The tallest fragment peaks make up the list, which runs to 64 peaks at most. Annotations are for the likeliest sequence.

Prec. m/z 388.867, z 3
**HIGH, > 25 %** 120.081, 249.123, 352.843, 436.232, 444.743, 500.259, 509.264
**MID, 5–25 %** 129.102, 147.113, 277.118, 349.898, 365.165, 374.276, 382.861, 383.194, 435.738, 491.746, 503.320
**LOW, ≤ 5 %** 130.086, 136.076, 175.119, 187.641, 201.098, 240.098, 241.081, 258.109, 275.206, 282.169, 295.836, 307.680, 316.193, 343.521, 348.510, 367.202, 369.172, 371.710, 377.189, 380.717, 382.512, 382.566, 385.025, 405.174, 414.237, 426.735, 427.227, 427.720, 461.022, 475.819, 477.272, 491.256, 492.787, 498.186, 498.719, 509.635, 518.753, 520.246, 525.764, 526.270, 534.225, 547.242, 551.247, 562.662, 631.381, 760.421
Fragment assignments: {"120.08": "imm(F)", "129.10": "y1-H2O", "130.09": "y1-NH3", "147.11": "y1", "187.64": "y3 2+", "240.10": "int. EQ-H2O", "249.12": "a2", "258.11": "int. EQ", "275.21": "y2", "277.12": "b2", "307.68": "y5-NH3 2+", "316.19": "y5 2+", "371.71": "y6-H2O 2+", "374.28": "y3", "377.19": "a3", "380.72": "y6 2+", "382.86": "prec-H2O 3+", "383.19": "prec-NH3 3+", "405.17": "b3", "435.74": "y7-H2O 2+", "436.23": "y7-NH3 2+", "444.74": "y7 2+", "500.26": "y8-H2O 2+", "503.32": "y4", "509.26": "y8 2+", "534.23": "b4", "631.38": "y5", "760.42": "y6"}
Candidates, best first:
1. FEQEQEVKK, probability 99%
Modifications: none | Monoisotopic mass: 1163.5823 Da | Share of listed intensity explained: 62% | Observed mass: 1163.579 Da | Order not shown by the fragments: none

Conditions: Experimental condition: run type: standard. The peptide ions were fragmented by HCD. The peptides are synthetic standards.